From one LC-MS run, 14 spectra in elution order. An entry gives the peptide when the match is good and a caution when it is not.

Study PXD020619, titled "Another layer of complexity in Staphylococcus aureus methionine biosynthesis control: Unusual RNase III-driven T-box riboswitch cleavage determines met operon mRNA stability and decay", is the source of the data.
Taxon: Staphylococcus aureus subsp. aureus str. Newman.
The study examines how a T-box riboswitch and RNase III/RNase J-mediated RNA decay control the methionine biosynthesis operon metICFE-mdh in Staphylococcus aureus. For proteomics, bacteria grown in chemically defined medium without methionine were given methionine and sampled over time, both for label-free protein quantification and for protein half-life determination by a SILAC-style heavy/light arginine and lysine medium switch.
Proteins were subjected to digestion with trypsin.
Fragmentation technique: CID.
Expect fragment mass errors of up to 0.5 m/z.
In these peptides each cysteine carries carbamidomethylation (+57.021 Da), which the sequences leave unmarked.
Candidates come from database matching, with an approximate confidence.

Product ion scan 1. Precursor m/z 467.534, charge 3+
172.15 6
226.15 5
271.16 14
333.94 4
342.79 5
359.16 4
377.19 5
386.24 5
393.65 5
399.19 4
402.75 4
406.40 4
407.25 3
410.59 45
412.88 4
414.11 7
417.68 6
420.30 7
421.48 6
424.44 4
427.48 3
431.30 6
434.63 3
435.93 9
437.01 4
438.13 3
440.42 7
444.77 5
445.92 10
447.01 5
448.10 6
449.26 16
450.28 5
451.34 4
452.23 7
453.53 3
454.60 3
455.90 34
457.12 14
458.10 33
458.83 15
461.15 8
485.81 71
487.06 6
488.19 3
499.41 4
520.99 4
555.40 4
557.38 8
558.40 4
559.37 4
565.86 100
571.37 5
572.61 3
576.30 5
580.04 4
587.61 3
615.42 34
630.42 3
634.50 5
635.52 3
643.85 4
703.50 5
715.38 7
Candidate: GNVCGMM(ox)PHPER - 0.55; else GNVCGM(ox)MPHPER - 0.35
Species: Staphylococcus aureus
Peaks accounted for for the leading candidate: 172.15 is b2, 271.16 is b3, 410.59 is y10+++, 431.30 is b4, 485.81 is y8++, 565.86 is y9++, 615.42 is y10++

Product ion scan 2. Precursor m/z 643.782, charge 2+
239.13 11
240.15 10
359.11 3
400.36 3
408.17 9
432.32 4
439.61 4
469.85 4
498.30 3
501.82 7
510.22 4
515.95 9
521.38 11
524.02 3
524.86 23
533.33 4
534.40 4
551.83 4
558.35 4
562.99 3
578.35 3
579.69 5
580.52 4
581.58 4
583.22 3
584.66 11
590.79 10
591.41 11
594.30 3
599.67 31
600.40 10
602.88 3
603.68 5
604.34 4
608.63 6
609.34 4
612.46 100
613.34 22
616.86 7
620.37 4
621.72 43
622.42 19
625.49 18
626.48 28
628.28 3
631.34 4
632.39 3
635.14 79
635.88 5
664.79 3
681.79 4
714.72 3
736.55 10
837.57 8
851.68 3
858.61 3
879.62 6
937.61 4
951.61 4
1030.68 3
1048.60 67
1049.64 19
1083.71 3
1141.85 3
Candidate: not identified

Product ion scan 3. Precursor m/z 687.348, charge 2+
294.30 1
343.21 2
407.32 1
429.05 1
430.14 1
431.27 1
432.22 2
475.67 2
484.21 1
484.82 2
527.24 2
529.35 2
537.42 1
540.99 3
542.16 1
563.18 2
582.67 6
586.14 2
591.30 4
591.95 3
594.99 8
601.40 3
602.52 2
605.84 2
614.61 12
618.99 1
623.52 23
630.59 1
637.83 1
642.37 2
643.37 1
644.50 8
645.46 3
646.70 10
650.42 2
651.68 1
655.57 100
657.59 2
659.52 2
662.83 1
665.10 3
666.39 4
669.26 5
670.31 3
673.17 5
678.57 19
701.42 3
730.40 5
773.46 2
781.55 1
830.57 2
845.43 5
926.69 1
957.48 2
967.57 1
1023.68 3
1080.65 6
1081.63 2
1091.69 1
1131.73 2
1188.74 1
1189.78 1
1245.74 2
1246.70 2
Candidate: no peptide assigned

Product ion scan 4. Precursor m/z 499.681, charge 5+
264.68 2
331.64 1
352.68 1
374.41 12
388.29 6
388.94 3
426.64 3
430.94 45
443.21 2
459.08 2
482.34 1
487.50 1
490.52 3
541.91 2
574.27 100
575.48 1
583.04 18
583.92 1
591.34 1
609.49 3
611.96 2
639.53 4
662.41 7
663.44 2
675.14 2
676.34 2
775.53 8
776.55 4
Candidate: LGHAIVALPGGCAIGSRPIEQHIK - 0.90
Chemical formula: C110H184N34O30S
Species: Staphylococcus aureus
Peaks accounted for: 388.29 is b8++, 541.91 is y15+++, 574.27 is b12++ or y16+++, 583.04 is y10++, 609.49 is b13++, 639.53 is y11++, 662.41 is b7, 663.44 is b7 iso1, 775.53 is b8, 776.55 is b8 iso1

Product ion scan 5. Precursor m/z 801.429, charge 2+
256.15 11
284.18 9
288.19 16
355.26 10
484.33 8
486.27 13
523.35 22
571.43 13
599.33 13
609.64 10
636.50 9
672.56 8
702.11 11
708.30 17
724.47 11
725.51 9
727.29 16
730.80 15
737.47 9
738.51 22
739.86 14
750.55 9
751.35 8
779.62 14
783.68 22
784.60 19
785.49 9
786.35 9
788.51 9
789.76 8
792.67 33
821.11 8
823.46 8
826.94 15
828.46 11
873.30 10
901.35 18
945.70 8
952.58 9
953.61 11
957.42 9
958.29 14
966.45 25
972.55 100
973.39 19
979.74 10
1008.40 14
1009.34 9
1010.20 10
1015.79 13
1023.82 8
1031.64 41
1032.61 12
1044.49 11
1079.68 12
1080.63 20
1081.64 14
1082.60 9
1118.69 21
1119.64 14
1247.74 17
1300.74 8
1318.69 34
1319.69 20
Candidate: unknown

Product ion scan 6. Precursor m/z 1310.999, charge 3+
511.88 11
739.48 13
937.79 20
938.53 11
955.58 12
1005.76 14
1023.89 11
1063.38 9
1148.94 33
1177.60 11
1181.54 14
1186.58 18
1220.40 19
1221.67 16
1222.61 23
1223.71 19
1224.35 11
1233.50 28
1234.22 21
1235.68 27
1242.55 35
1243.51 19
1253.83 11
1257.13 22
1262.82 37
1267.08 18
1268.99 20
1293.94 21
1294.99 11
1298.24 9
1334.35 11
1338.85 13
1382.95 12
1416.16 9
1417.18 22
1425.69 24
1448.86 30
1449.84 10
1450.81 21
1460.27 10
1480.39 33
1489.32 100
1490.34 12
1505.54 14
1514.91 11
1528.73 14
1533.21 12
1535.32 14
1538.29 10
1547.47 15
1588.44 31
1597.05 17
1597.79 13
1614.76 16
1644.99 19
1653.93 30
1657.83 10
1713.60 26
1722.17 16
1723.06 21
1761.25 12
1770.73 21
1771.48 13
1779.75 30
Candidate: EVFIHLTDKSETIRPELSNASDKVASASSLSQDEVK - 0.60
Peaks accounted for: 739.48 is b6, 955.58 is b8, 1063.38 is y10, 1221.67 is y12, 1242.55 is b22++, 1425.69 is b26-H2O++, 1448.86 is y14, 1449.84 is y14 iso1, 1597.05 is y30++, 1657.83 is b31++, 1722.17 is y32++

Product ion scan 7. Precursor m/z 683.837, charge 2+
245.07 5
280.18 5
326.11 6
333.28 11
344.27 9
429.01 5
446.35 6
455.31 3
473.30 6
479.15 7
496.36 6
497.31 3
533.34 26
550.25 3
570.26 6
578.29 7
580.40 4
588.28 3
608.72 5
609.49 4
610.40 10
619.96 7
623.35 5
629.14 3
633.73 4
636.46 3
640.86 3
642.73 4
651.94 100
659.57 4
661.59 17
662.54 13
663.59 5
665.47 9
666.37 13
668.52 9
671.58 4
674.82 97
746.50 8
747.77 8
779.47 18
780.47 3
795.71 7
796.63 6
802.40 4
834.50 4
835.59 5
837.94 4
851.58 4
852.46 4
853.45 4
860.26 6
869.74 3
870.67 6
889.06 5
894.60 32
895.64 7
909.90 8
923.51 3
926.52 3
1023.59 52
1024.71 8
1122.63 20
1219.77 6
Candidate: no peptide assigned

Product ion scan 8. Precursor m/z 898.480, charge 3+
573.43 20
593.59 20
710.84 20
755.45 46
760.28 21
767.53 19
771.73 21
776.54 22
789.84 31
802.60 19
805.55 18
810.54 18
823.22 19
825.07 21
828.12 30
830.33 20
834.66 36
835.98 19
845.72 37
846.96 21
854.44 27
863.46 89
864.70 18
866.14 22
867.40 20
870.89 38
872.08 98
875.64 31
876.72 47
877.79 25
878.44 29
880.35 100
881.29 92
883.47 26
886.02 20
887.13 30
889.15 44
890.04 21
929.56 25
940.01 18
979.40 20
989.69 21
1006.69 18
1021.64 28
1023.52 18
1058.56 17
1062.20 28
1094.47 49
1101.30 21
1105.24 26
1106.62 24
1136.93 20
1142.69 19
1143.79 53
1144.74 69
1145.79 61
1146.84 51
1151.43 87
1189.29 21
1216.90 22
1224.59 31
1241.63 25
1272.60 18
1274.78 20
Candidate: no reliable match

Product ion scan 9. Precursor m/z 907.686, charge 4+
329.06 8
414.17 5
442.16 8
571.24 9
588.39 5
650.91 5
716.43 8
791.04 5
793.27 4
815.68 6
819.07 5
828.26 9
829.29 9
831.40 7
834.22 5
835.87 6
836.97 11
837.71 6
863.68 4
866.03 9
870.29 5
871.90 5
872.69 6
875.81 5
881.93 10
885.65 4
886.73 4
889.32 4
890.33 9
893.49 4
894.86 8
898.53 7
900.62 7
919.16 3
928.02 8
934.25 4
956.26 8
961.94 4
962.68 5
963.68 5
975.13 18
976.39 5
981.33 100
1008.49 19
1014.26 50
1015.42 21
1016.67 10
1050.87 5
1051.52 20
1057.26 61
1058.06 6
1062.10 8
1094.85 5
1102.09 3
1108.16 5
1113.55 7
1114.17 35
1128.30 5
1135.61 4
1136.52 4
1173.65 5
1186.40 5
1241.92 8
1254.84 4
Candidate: ECGLEVGEFVHTFGDAHIYSNHIDAIQTQLAR - 0.99
Chemical formula: C159H239N45O51S
Species: Staphylococcus aureus
Peaks accounted for: 329.06 is b3-H2O, 571.24 is y5-NH3 or b5-H2O, 588.39 is y5, 716.43 is y6, 836.97 is y22+++, 900.62 is y8, 1014.26 is b27+++, 1057.26 is y28+++, 1062.10 is y19++, 1135.61 is y20++

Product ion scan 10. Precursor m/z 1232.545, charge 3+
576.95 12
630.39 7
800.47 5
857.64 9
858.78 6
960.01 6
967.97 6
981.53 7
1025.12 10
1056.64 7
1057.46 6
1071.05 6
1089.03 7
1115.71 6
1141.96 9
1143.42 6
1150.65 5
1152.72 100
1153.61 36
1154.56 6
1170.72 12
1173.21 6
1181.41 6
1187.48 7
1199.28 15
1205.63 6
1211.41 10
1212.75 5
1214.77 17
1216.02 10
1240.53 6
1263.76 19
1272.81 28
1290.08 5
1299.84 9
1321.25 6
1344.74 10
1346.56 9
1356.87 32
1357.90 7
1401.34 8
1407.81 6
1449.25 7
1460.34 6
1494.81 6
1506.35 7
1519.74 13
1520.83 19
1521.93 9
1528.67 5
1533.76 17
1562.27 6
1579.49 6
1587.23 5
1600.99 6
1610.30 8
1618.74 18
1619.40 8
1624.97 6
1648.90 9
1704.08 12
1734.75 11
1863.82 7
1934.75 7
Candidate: AQGNDEAHEM(ox)DEDYIEALEYGM(ox)PPTGGLGIGIDR - 0.90
Chemical formula: C155H235N41O60S2
Peaks accounted for: 576.95 is y12++, 630.39 is y6, 800.47 is y8, 857.64 is y9, 858.78 is y9 iso1, 967.97 is b17++, 981.53 is y19++, 1089.03 is b19++, 1152.72 is y12, 1153.61 is y12 iso1, 1170.72 is b20++, 1199.28 is b21++, 1263.76 is b22-H2O++, 1272.81 is b22++, 1299.84 is y13, 1321.25 is b23++, 1356.87 is y14, 1357.90 is y14 iso1, 1519.74 is y15, 1533.76 is b28++, 1562.27 is b29++, 1618.74 is b30++, 1648.90 is y16, 1704.08 is b32++, 1734.75 is b15, 1863.82 is b16, 1934.75 is b17

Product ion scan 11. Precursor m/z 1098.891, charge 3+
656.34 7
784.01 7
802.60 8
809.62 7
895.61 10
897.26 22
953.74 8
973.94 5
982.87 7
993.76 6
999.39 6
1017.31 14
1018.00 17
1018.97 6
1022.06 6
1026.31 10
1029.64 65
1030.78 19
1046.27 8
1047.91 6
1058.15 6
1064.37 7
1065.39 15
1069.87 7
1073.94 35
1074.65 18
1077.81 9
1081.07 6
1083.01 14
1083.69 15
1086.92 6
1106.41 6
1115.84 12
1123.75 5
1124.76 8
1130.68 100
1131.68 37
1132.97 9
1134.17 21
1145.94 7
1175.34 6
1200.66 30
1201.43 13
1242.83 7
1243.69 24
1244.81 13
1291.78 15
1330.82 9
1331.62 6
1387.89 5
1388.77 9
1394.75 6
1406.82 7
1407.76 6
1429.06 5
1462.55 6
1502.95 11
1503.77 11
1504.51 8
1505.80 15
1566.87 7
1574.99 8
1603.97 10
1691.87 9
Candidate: unidentified

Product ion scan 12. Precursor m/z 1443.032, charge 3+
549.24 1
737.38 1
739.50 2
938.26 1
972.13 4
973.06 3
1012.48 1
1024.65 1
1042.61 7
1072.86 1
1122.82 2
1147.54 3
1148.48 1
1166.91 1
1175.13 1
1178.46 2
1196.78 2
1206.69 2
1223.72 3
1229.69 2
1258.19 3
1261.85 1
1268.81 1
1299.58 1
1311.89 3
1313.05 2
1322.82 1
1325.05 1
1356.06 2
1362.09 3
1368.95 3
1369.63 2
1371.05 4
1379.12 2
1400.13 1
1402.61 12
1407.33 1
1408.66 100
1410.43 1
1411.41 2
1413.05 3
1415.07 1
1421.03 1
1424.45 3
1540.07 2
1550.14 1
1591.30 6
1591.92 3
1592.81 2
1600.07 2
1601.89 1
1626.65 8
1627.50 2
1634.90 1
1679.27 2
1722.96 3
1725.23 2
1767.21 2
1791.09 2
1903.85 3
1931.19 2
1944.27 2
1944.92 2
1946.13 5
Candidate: unknown

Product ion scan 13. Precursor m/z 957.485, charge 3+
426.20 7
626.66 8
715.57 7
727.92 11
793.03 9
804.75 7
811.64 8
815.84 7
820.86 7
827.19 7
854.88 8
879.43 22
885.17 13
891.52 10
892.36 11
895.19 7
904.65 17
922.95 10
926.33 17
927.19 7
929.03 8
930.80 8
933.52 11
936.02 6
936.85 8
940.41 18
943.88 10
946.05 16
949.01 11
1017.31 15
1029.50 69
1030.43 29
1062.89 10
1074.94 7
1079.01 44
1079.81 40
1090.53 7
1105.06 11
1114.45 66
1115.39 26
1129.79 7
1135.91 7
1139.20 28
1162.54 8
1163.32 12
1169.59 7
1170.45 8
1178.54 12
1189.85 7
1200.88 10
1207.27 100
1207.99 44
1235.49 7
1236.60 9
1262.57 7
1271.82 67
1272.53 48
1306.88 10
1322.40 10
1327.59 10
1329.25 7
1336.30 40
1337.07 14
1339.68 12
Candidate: unassigned

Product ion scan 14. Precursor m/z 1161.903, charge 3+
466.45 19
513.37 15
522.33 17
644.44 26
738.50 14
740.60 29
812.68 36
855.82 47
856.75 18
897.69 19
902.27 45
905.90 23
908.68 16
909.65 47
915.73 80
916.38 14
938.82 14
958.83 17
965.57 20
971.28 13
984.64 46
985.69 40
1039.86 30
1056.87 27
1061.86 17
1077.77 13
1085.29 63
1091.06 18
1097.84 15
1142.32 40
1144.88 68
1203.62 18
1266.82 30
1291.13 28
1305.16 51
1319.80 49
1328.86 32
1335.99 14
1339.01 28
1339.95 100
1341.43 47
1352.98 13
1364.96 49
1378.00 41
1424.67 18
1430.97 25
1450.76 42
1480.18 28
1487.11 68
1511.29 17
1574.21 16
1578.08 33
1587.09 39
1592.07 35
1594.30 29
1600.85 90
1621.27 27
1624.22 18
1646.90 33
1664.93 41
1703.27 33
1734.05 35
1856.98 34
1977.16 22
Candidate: unassigned